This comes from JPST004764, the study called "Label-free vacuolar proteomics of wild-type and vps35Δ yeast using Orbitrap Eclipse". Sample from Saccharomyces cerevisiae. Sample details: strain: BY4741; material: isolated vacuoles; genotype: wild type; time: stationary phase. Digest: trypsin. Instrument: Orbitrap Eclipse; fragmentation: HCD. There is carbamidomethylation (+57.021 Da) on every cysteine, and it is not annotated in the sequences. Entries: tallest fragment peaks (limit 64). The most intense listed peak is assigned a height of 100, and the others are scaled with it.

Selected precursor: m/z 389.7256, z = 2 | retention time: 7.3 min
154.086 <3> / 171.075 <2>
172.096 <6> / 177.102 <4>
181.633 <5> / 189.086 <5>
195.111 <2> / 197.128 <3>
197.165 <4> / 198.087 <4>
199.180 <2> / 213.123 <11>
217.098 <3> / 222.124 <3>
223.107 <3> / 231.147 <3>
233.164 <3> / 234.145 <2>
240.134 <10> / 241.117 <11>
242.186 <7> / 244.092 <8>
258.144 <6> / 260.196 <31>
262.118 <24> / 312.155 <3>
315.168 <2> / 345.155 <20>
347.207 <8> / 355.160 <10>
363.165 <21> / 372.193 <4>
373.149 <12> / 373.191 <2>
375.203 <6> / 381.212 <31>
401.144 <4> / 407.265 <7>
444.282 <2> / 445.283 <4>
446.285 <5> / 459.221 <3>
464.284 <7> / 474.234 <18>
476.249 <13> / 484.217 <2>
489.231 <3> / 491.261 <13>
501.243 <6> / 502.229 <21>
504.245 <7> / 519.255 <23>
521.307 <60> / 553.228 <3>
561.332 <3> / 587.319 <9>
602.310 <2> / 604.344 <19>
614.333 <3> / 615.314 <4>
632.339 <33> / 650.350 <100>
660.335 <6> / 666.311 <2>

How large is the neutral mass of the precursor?
Using (m/z − 1.00728) × 2, the mass is 777.437 Da.

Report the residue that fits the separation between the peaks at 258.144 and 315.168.
A difference of 57.024 is observed; it matches glycine (G), residue mass 57.021.

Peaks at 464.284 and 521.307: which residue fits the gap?
The observed gap, 57.023, agrees with the residue mass of glycine (G), 57.021.

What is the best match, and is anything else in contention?
- KEGGFLK: confident, 99%

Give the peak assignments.
240.134 b2-18, 241.117 b2-17, 242.186 y2-18, 244.092 internal EGG, 258.144 b2, 260.196 y2, 262.118 internal GGF, 315.168 b3, 355.160 b4-17, 375.203 internal GGFL, 381.212 precursor-17(2+), 407.265 y3, 464.284 y4, 491.261 a5, 501.243 b5-18, 502.229 b5-17, 519.255 b5, 521.307 y5, 604.344 a6, 614.333 b6-18, 615.314 b6-17, 632.339 b6, 650.350 y6